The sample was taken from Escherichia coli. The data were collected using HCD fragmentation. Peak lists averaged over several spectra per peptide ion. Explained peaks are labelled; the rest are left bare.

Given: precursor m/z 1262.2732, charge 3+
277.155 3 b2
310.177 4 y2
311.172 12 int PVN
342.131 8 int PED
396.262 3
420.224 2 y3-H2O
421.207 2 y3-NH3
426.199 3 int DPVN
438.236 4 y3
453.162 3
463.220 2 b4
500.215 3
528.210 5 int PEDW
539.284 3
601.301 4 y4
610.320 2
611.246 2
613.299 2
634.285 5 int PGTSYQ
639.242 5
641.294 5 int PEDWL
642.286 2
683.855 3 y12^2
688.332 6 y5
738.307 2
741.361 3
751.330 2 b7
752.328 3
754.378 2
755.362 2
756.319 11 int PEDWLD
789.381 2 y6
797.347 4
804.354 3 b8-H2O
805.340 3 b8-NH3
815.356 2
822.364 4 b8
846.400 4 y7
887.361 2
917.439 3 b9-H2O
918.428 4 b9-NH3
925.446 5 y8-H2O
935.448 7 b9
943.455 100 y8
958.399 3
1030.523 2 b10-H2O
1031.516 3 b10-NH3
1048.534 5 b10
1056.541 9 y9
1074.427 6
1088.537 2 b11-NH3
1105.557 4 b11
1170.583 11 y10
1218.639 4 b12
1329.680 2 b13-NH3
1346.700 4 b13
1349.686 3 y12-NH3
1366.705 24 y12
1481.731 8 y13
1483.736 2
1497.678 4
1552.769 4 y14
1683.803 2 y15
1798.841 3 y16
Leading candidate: YIADSNSALLGLQPEDWLDMADPVNIPGTSYQYK (prob. 0.99)
Modifications: none; Chemical formula: C170H254N40O56S; Theoretical neutral mass: 3783.7978 Da; Explained intensity: 84%; Cleavages seen: 23 of 33; Order not fixed by the main ion series: Y1-I2, A3-D4, S5-S7, P14-L18, P23-V24, Y33-K34